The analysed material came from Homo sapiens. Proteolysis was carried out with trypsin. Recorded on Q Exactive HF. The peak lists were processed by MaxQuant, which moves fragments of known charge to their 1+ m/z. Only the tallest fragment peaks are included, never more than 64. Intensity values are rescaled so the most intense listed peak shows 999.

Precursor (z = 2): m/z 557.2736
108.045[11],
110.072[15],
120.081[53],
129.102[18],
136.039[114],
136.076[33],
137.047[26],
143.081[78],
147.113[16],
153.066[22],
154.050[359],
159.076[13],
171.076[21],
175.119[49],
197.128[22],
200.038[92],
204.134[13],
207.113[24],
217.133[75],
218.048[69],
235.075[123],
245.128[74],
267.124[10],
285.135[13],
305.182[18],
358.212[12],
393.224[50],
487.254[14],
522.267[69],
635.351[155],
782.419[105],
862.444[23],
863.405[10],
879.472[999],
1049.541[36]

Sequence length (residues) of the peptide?
9 amino acid residues.

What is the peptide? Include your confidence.
SM[Oxidation]PFIEAFR (near certain)

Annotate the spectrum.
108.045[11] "n/a",
110.072[15] "n/a",
120.081[53] "imm. F",
129.102[18] "n/a",
136.039[114] "n/a",
136.076[33] "n/a",
137.047[26] "n/a",
143.081[78] "n/a",
147.113[16] "n/a",
153.066[22] "n/a",
154.050[359] "n/a",
159.076[13] "n/a",
171.076[21] "b2-CH4SO",
175.119[49] "y1",
197.128[22] "n/a",
200.038[92] "n/a",
204.134[13] "n/a",
207.113[24] "n/a",
217.133[75] "int(PF-CO)",
218.048[69] "n/a",
235.075[123] "b2",
245.128[74] "int(PF)",
267.124[10] "n/a",
285.135[13] "n/a",
305.182[18] "n/a",
358.212[12] "int(PFI)",
393.224[50] "y3",
487.254[14] "int(PFIE)",
522.267[69] "y4",
635.351[155] "y5",
782.419[105] "y6",
862.444[23] "y7-NH3",
863.405[10] "n/a",
879.472[999] "y7",
1049.541[36] "n/a"

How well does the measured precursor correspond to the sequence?
The calculated value is m/z 557.2735, and the resulting error is +0.2 ppm.

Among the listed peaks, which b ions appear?
b2.